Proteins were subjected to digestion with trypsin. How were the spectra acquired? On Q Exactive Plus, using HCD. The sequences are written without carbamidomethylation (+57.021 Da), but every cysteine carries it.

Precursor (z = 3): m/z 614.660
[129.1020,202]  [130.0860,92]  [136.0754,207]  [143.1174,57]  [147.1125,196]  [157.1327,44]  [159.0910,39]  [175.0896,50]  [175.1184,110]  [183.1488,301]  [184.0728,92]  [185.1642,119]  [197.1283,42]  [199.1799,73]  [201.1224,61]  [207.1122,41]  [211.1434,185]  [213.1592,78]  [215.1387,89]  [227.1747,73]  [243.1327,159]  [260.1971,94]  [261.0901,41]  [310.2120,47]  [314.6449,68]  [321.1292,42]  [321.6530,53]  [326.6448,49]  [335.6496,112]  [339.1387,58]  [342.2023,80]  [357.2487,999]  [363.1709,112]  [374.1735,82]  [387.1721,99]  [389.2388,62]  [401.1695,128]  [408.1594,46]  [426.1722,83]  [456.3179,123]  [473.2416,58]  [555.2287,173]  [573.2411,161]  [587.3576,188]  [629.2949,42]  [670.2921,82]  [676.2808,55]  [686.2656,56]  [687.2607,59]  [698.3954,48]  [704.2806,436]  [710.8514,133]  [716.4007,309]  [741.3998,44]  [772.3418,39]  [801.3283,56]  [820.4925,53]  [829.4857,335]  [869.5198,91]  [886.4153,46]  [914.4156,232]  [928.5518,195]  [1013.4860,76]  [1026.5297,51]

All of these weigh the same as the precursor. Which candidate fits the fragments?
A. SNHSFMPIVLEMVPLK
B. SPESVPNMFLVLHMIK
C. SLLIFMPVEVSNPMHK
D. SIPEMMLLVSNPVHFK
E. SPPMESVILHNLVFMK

A, i.e. SNHSFMPIVLEMVPLK. Matched b and y ions per candidate: 16 for A, 3 for B, 2 for C, 3 for D and 1 for E.

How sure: confident
Peaks accounted for:
* 129.10 = y1-H2O
* 130.09 = y1-NH3
* 147.11 = y1
* 183.15 = internal PI-CO
* 184.07 = b2-H2O
* 185.16 = internal IV-CO
* 197.13 = internal VP
* 211.14 = internal PI
* 213.16 = internal IV
* 215.14 = internal LE-CO
* 243.13 = internal LE
* 260.20 = y2
* 261.09 = internal EM
* 310.21 = internal PIV
* 321.13 = b3-H2O
* 339.14 = b3
* 342.20 = internal VLE
* 357.25 = y3
* 374.17 = internal LEM
* 401.17 = b7++
* 408.16 = b4-H2O
* 426.17 = b4
* 456.32 = y4
* 473.24 = internal VLEM
* 555.23 = b5-H2O
* 573.24 = b5
* 587.36 = y5
* 676.28 = a6
* 686.27 = b6-H2O
* 687.26 = b6-NH3
* 698.40 = y6-H2O
* 704.28 = b6
* 716.40 = y6
* 801.33 = b7
* 829.49 = y7
* 914.42 = b8
* 928.55 = y8
* 1013.49 = b9